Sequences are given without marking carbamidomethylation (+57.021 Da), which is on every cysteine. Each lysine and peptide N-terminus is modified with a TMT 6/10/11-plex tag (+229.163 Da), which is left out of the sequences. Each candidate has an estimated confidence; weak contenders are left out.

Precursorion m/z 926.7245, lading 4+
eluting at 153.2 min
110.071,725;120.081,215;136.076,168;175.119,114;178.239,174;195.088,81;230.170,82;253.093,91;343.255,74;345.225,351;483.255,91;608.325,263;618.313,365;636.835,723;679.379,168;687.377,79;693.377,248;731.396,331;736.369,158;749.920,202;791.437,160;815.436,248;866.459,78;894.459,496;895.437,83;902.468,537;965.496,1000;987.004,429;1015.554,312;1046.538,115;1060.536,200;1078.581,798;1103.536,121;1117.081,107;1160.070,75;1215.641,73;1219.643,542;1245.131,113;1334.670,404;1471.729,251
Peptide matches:
  LCDLYALHGILTNSGDFLHDGFLSGAQVDAVR [99%]
Chemical formula: C162[13C]4H256N43[15N]O50S
Monoisotopic mass: 3702.8667 Da
Precursor mass error: +0.6 ppm
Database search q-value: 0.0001
Protein: Acyl-coenzyme A oxidase (ACOX2, A0ABI7YSE2)
Protein positions: 575-606
Protein's organism: Felis catus
Measured neutral mass: 3702.869 Da
Ion assignments: 175.119: y1, 345.225: y3, 687.377: y6, 815.436: y8, 902.468: y9, 1015.554: y10, 1219.643: y12, 1334.670: y13, 1471.729: y14, 736.369: y14(2+), 1103.536: y21(2+), 1160.070: y22(2+), 1245.131: y24(2+), 343.255: b1, 618.313: b3, 731.396: b4, 894.459: b5, 965.496: b6, 1078.581: b7, 1215.641: b8, 608.325: b8(2+), 636.835: b9(2+), 693.377: b10(2+), 749.920: b11(2+), 987.004: b16(2+), 1060.536: b17(2+), 1117.081: b18(2+), 791.437: b12-18(2+), 866.459: a5, 195.088: HG internal, 253.093: HD internal, 110.071: Imm-H, 120.081: Imm-F, 136.076: Imm-Y, 230.170: whole tag

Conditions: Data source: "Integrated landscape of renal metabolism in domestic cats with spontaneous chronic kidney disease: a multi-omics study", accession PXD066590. organism=Felis catus. Conditions of this sample: material: kidney medulla. The peptides result from digestion with trypsin. What were the spectra measured on? Orbitrap Fusion Lumos.